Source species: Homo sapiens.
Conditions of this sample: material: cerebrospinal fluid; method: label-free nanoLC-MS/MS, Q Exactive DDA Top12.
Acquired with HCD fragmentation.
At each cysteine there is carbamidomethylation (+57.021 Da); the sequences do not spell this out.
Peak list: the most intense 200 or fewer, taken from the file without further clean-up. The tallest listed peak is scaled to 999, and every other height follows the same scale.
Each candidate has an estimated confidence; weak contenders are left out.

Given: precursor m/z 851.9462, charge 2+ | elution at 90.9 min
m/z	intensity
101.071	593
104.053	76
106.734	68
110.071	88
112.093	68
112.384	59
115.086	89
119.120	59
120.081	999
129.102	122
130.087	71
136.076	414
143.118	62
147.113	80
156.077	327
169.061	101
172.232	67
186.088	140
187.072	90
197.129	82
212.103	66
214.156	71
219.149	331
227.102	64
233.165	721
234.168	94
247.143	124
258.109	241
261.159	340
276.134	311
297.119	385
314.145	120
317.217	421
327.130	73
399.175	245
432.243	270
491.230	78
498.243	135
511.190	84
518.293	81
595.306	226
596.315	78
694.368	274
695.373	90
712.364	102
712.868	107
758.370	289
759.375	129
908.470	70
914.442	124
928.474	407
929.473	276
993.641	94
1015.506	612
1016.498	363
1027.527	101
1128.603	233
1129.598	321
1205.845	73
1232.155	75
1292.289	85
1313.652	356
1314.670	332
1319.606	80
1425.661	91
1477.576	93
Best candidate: LFQGQLSGLYYDGLK via the M+1 peak
ID confidence: very likely, 90%
Modifications: none | Formula: C80H120N18O23 | Monoisotopic mass: 1700.8774 Da | Matched intensity: 55% | Protein: Neurexin-3 (NRXN3, Q9Y4C0) | Protein's organism: Homo sapiens | Measured neutral mass: 1701.878 Da (M+1 peak) | Order taken from the database: L1-F2, Q3-L6, G8-L9, G13-L14
Annotated peaks:
Imm-Q 101.07
Imm-F 120.08
y1-H2O 129.10
y1-NH3 130.09
Imm-Y 136.08
y1 147.11
int(QG) 186.09
a2 233.17
a2 13C 234.17
b2 261.16
int(FQ) 276.13
int(QGQ) 314.15
y3 317.22
int(YY) 327.13
y4 432.24
y5 595.31
y5 13C 596.32
y13-H2O^2+ 712.36
y13-H2O^2+ 13C 712.87
y6 758.37
y6 13C 759.38
y8 928.47
y8 13C 929.47
y9 1015.51
b13-NH3 1425.66